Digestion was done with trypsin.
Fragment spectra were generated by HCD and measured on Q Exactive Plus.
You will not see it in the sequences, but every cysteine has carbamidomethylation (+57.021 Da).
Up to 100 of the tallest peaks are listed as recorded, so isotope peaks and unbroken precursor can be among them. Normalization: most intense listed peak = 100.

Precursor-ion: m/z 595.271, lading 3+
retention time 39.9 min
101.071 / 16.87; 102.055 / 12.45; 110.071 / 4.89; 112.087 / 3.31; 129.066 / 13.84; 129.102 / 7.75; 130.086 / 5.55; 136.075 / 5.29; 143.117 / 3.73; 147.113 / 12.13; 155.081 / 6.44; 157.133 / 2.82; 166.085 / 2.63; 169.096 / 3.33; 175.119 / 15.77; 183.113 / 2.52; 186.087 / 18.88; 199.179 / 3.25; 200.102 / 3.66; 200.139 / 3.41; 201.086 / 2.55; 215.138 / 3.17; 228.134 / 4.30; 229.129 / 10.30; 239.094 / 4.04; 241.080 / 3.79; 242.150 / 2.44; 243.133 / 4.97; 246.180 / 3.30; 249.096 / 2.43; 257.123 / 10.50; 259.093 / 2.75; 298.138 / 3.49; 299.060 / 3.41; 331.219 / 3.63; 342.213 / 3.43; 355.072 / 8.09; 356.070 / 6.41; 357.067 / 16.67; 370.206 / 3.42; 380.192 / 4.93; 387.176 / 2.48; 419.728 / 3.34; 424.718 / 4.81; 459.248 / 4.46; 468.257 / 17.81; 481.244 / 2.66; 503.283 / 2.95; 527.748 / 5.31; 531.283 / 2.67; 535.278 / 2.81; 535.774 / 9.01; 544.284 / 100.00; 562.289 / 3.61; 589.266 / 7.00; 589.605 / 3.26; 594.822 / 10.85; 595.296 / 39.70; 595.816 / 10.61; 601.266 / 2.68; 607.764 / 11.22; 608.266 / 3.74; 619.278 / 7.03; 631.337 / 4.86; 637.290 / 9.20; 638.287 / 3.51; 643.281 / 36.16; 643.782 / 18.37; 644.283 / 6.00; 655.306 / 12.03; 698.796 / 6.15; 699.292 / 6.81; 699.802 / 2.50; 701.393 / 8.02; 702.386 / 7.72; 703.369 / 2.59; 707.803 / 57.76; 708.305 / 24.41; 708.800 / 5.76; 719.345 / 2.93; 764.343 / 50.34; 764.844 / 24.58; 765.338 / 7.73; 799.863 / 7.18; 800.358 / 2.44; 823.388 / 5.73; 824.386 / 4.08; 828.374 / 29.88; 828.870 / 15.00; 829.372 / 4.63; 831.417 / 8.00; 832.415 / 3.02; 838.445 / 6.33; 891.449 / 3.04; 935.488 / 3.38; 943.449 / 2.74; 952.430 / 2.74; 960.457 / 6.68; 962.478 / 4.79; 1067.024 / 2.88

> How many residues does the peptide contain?
Its length is 17 residues.

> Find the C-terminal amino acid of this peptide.
R, arginine.

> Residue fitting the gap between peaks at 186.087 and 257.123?
Measured gap 71.036 versus residue mass 71.037: a match to alanine (A).

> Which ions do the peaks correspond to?
a2+ 101.071 | imm(E) 102.055 | imm(R-NH3) 112.087 | b2+ 129.066 | imm(Y) 136.075 | y1+ 175.119 | b3+ 186.087 | internal AGA 200.102 | internal EA 201.086 | internal LE-CO 215.138 | a4+ 229.129 | internal GAL 242.150 | internal LE 243.133 | b4+ 257.123 | y2+ 331.219 | a5+ 342.213 | b5+ 370.206 | b6-H2O+ 481.244 | y9++ 527.748 | precursor-H2O+++ 589.266 | precursor-H2O+++ isotope 589.605 | y10++ 607.764 | y10++ isotope 608.266 | y11++ 643.281 | y11++ isotope 643.782 | y11++ 2nd isotope 644.283 | y12-H2O++ 698.796 | y12-NH3++ 699.292 | y12++ 707.803 | y12++ isotope 708.305 | y12++ 2nd isotope 708.800 | y13++ 764.343 | y13++ isotope 764.844 | y13++ 2nd isotope 765.338 | y14++ 799.863 | y14++ isotope 800.358 | y15++ 828.374 | y15++ isotope 828.870 | y15++ 2nd isotope 829.372

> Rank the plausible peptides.
1. GAGALEACAGYSESERR [99%]